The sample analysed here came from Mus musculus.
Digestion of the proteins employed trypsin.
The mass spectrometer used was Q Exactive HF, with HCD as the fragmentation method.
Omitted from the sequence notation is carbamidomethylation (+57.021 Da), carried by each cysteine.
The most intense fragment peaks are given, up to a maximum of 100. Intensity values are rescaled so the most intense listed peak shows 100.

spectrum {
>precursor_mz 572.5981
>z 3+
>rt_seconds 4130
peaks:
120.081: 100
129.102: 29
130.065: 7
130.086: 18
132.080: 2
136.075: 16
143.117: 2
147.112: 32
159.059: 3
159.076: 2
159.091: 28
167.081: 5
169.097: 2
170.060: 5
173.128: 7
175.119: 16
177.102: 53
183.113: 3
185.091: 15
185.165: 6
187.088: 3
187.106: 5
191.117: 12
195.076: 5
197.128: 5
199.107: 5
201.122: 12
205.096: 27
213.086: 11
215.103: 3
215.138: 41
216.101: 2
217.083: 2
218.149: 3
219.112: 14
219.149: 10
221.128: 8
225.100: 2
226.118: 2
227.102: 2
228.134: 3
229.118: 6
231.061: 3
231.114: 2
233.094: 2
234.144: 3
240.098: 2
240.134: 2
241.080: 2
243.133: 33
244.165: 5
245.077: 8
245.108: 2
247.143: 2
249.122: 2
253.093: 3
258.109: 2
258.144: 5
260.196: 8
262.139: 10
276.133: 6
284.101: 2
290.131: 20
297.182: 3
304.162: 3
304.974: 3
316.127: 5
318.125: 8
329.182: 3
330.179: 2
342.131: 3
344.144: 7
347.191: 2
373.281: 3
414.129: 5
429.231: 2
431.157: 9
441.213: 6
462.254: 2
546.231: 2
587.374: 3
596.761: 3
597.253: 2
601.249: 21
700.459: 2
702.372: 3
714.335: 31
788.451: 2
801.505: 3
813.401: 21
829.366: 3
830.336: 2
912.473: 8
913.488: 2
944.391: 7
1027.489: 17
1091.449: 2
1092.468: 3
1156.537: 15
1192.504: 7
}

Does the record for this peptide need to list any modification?
Modifications to report: none.

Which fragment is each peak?
y1: 175.119
y2: 304.162
y3: 441.213
y4: 601.249
y5: 714.335
y6: 813.401
y7: 912.473
y8: 1027.489
y9: 1156.537
b2: 243.133
a2: 215.138
int EDV: 344.144
int WED: 431.157
immonium W: 159.091

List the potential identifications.
LEMWEDVVICHER
Estimated confidence: 99%

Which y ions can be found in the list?
y1, y2, y3, y4, y5, y6, y7, y8 and y9.

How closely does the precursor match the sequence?
The calculated value is m/z 572.6008, and the resulting error is -4.8 ppm.

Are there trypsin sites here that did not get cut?
No.